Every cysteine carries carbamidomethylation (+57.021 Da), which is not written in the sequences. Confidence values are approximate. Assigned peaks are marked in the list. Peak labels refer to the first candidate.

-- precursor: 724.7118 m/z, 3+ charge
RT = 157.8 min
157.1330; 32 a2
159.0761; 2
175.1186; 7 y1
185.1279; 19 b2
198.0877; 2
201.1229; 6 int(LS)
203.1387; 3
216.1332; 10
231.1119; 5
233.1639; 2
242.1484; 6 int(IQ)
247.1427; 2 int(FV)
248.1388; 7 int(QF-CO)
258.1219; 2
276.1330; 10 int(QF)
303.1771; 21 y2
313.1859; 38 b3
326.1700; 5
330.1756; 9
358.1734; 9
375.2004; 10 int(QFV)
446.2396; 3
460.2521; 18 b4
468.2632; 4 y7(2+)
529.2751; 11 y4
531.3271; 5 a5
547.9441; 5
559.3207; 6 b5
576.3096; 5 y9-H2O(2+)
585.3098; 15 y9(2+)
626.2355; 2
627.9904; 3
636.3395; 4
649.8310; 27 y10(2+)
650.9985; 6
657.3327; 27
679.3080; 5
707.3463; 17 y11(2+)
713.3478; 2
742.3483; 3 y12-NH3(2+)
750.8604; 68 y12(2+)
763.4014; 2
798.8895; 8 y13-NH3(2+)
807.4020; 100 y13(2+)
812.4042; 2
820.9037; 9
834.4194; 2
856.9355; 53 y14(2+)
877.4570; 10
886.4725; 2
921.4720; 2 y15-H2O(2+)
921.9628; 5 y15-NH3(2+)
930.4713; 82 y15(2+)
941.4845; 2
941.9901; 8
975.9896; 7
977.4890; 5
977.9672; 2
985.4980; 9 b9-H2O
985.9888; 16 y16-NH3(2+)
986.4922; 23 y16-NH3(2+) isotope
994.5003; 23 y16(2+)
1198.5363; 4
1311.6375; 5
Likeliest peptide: AIQFVLSDEFSHLRPEQR (prob. 0.99)
PTMs: none; Formula: C97H150N28O29; Monoisotopic mass: 2171.1124 Da; Precursor error: +0.6 ppm; Matched intensity: 80%; Bonds covered: 12 of 17; Source protein: Structural maintenance of chromosomes protein 3 (SMC3, Q9UQE7); Measured neutral mass: 2171.114 Da

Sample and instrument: The sample is from Homo sapiens. Ions fragmented via HCD.